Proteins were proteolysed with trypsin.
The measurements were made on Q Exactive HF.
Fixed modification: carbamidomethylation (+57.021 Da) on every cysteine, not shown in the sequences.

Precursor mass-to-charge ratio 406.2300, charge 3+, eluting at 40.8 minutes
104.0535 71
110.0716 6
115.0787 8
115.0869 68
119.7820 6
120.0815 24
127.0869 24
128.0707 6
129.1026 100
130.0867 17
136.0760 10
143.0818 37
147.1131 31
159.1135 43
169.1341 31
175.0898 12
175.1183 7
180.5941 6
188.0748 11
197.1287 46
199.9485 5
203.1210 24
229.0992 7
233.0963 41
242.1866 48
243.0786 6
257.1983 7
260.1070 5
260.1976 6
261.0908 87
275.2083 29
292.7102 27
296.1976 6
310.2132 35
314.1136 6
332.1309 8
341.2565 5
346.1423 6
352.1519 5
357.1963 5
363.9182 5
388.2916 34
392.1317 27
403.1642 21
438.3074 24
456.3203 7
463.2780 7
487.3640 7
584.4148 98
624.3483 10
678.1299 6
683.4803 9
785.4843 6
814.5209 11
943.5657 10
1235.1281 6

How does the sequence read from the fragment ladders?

Precursor: m/z 406.2300; charge: 3+; neutral mass: 1215.668 Da.

y series | from C-terminus | start H2O + H+ (19.018):
y1 147.1131: +128.0953 = K
y2 275.2083: +128.0952 = K
y3 388.2916: +113.0833 = L/I
y4 487.3640: +99.0724 = V
y5 584.4148: +97.0508 = P
y6 683.4803: +99.0655 = V
y7 814.5209: +131.0406 = M
y8 943.5657: +129.0448 = E
Final y -> MH+: 273.11 = a mass that would fit C(+57.02) + L/I, or S + W

The b ions, taken from the N-terminus, build up from a proton (1.007):
b2 143.0818: +142.0745 = maybe A + A
b4 403.1642: +260.0824 = a mass that would fit E + M

The complement of y 943.5657 lies 131.04 from b 143.0818: M

The steps fix (142.0745 Da)MEMVPVLKK, where a mass stands for residues that they leave open. Leu and Ile weigh the same, so both are written L.

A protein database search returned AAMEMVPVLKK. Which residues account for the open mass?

142.0745 Da is AA, whose residues add up to 142.074.
The peptide's calculated mass is 1215.672 Da.

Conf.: 99%
Annotated peaks: immonium M 104.0535, a2 115.0869, y1-H2O 129.1026, y1-NH3 130.0867, b2 143.0818, y1 147.1131, y2-H2O 257.1983, y2 275.2083, y5^2+ 292.7102, internal VPV 296.1976, internal PVL 310.2132, internal VLK 341.2565, y3 388.2916, internal MEM 392.1317, b4 403.1642, internal PVLK 438.3074, y8-H2O^2+ 463.2780, y4 487.3640, y5 584.4148, y6 683.4803, y7 814.5209, y8 943.5657